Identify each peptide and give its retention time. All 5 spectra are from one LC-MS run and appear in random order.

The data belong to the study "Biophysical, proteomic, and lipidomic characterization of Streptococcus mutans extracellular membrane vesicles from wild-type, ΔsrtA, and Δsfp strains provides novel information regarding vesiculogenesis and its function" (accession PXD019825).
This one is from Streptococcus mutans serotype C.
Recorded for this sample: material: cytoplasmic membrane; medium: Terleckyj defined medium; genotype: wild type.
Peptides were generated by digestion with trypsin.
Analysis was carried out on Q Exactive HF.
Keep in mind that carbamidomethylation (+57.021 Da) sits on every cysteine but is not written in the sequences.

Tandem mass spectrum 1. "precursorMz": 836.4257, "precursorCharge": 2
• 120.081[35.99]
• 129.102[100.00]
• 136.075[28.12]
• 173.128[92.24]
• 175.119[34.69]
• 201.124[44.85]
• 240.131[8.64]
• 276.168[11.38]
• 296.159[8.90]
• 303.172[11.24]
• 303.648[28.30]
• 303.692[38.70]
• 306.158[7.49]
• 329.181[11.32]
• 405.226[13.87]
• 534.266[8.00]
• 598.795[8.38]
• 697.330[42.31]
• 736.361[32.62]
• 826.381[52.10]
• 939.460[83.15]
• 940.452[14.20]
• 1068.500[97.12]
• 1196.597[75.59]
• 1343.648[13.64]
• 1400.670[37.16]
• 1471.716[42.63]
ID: SIAGFKEIEYEVMR (almost certain)
Labelled peaks:
120.081,F immonium
136.075,Y immonium
173.128,a2
175.119,y1
201.124,b2
276.168,internal FK
306.158,y2
329.181,b4
405.226,y3
534.266,y4
598.795,y9++
697.330,y5
736.361,y12++
826.381,y6
939.460,y7
1068.500,y8
1196.597,y9
1343.648,y10
1400.670,y11
1471.716,y12
RT (min): 79.6

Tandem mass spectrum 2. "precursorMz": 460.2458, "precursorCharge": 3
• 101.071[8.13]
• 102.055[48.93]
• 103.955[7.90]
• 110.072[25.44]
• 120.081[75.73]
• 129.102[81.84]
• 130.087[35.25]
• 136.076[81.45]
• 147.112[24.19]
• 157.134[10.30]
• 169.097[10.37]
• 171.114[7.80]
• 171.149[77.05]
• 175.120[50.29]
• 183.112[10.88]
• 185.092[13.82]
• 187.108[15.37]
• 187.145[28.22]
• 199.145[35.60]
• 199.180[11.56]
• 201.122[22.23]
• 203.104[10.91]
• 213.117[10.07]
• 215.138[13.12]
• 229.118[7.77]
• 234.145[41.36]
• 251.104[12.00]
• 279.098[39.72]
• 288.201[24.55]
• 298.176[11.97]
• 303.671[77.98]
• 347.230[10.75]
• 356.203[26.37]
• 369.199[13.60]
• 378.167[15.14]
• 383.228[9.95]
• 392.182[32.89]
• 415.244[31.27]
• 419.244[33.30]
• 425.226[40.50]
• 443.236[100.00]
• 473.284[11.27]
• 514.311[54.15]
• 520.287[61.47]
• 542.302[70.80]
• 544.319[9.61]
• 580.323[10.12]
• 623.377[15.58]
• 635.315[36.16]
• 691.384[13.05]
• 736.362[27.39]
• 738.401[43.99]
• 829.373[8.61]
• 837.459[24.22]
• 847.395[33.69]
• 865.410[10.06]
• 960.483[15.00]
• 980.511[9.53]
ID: VVTTLETDTMLR (almost certain)
Labelled peaks:
102.055,E immonium
171.149,a2
175.120,y1
199.145,b2
288.201,y2
383.228,b4-H2O
419.244,y3
520.287,y4
635.315,y5
736.362,y6
847.395,y7-H2O
865.410,y7
960.483,b9
RT (min): 60.4

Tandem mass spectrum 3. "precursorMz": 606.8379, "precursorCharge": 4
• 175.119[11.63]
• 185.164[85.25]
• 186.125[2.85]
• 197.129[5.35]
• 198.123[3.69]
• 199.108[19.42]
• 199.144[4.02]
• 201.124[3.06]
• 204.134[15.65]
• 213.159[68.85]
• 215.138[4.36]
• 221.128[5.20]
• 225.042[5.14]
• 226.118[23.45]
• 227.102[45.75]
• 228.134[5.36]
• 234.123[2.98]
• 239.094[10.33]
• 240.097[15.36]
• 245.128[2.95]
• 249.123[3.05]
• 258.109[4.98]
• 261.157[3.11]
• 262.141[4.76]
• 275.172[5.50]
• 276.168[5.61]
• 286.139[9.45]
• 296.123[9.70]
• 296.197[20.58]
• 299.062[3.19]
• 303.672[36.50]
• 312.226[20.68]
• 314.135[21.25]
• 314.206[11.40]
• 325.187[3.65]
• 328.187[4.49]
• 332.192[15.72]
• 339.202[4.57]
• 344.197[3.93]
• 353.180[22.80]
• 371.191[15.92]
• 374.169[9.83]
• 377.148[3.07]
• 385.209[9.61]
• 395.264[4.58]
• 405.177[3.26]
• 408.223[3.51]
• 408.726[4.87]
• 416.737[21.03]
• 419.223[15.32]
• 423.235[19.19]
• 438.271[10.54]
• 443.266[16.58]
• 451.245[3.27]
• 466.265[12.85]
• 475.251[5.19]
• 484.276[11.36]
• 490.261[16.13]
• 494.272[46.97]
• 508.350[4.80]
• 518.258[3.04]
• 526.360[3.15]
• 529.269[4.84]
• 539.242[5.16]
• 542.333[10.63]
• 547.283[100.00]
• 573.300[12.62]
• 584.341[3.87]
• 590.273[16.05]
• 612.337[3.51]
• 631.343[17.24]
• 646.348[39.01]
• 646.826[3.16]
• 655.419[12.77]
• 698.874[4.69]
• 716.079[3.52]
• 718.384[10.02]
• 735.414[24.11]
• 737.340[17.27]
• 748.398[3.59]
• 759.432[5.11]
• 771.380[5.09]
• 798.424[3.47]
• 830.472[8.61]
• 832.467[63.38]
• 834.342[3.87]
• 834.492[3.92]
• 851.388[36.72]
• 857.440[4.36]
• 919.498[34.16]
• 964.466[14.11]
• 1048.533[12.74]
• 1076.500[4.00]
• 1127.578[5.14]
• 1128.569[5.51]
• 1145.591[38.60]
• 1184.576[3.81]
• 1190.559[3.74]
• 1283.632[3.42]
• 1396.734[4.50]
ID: VLDGLNLDIEKGEVVALVGASGAGK (almost certain)
Labelled peaks:
185.164,a2
186.125,y2-H2O
204.134,y2
213.159,b2
228.134,internal VGA
275.172,y3
286.139,internal LDG
328.187,b3
332.192,y4
385.209,b4
419.223,y5
490.261,y6
529.269,y7-H2O
547.283,y7
584.341,a6
612.337,b6
646.348,y8
698.874,b13++
748.398,b14++
759.432,y9
830.472,y10
1396.734,b13
Likely also present: IVVLTFPESPQLAFTR, 3+, precursor 606.68. Ions: y1 175.119, y2 276.168, b3 312.226, y3 423.235, y4 494.272, b5 526.360, y6 735.414, y7 832.467, y8 919.498, y10 1145.591
RT (min): 108.4

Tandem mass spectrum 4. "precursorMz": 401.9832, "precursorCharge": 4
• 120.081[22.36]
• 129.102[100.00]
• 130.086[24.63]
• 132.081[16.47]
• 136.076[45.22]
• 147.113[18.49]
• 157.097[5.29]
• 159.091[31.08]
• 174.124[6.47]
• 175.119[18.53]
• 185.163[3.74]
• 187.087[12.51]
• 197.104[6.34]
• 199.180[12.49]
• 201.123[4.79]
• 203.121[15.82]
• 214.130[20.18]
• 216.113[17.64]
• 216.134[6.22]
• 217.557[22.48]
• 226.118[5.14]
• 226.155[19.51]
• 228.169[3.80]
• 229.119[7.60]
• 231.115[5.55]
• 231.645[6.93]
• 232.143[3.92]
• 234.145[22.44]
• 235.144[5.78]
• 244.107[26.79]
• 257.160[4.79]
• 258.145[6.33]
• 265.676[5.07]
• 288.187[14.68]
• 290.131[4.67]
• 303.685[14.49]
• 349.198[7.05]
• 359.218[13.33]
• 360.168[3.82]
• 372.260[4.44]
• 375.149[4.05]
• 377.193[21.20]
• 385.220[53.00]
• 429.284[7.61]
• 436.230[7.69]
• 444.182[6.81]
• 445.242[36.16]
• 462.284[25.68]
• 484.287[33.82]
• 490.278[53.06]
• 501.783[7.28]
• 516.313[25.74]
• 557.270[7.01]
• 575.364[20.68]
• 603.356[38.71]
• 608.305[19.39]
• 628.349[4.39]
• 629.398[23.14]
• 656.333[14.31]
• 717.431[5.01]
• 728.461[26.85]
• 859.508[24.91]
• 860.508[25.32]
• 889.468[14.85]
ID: GRYLLLGDDRIVSK (almost certain)
Labelled peaks:
129.102,y1-H2O
130.086,y1-NH3
136.076,Y immonium
147.113,y1
197.104,b2-NH3
214.130,b2
216.134,y2-H2O
234.145,y2
349.198,a3
359.218,y6++
360.168,b3-NH3
377.193,b3
385.220,internal DRI
436.230,b8-NH3++
444.182,internal GDDR
445.242,y8++
462.284,a4
484.287,internal DRIV
490.278,b4
501.783,y9++
575.364,a5
603.356,b5
628.349,b11-NH3++
717.431,y6
889.468,y8
Likely also present: VGWMVLSGPKK, 3+, precursor 401.23. Ions: b2 157.097, y3 372.260, y4 429.284, y5 516.313, y6 629.398, y7 728.461, y8 859.508
RT (min): 49.5

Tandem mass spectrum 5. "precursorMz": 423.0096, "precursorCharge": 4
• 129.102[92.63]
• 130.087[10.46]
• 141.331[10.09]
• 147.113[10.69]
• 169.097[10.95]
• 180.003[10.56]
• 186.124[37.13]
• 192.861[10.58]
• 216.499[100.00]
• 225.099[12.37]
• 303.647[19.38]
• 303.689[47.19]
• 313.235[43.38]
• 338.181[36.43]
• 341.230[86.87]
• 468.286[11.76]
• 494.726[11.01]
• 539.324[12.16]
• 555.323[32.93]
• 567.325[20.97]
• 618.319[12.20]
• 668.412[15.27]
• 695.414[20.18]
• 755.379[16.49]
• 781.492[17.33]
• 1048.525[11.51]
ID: RAIPEKNVLLSHLAK (almost certain)
Labelled peaks:
129.102,y1-H2O
130.087,y1-NH3
147.113,y1
313.235,a3
338.181,internal LSH
341.230,b3
468.286,y4
555.323,y5
567.325,b5
668.412,y6
695.414,b6
781.492,y7
RT (min): 37.3